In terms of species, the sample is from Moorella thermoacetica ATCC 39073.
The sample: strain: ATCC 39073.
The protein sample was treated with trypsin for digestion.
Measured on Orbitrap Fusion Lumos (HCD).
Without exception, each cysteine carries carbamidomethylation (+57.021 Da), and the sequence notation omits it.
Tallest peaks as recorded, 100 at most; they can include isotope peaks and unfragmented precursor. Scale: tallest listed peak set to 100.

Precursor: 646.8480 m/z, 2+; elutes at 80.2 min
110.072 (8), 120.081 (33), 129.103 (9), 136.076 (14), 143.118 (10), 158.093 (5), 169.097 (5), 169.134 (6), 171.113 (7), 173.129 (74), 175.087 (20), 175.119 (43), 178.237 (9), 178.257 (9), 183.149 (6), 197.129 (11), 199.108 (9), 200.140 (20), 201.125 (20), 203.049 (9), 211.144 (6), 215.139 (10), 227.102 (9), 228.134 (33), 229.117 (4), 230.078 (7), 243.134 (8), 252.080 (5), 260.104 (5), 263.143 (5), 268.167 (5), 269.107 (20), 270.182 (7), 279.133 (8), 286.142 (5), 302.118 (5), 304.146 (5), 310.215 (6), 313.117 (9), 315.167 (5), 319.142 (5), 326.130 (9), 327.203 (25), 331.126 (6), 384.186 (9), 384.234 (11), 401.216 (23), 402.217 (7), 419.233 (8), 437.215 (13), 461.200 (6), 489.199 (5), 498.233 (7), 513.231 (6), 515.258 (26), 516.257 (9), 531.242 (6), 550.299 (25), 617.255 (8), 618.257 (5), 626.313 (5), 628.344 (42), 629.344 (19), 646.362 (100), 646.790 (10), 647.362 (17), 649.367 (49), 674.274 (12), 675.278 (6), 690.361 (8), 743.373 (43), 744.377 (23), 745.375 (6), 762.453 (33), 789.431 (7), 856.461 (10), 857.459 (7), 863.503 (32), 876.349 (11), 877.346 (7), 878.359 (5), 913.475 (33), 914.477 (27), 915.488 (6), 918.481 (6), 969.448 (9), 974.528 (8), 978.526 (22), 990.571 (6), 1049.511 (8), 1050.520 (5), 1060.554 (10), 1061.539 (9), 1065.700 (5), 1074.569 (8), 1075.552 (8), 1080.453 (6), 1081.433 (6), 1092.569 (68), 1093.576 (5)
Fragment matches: 175.119 (y1) | 437.215 (y3) | 550.299 (y4) | 649.367 (y5) | 762.453 (y6) | 863.503 (y7) | 978.526 (y8) | 1092.569 (y9) | 201.125 (b2) | 315.167 (b3) | 531.242 (b5) | 158.093 (y1-NH3) | 1074.569 (y9-H2O) | 1075.552 (y9-NH3) | 513.231 (b5-H2O) | 626.313 (b6-H2O) | 173.129 (a2) | 313.117 (internal NDT-H2O) | 331.126 (internal NDT) | 120.081 (imm. F) | 1093.576 (y9 13C)
Ranked matches:
#1 SINDTIVIFDR, 99%
PTMs: none
Elemental formula: C57H93N15O19
Monoisotopic mass: 1291.6772 Da
Error: +3.3 ppm
Explained intensity: 33%
Bonds covered: 8 of 10
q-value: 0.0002
Neutral mass: 1291.681 Da